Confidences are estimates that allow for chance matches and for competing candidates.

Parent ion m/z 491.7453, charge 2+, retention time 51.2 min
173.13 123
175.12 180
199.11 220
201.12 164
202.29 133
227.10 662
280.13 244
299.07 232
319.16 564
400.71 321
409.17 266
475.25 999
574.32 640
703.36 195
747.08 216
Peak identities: 319.16 [y_3] | 475.25 [y_5] | 574.32 [y_6] | 703.36 [y_7] | 400.71 [y_8 2+] | 280.13 [b_3] | 409.17 [b_4] | 199.11 [PE-CO internal] | 227.10 [PE internal]
Ranked matches:
#1 (pyro)-QAPEVGVGDK (99%)
Mods: cyclisation to pyroglutamate on the N-terminus; Formula: C42H67N11O16; Precursor mass error: -0.7 ppm; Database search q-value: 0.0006; Observed mass: 981.476 Da; Order not shown by the fragments: Q1-A2, G6-V7, G8-K10

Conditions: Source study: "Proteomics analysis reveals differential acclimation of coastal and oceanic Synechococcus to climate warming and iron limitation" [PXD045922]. Conditions of this sample: organism: Synechococcus sp; material: cells; medium: Aquil synthetic seawater. The digest was prepared with trypsin. Note that the instrument was Q Exactive.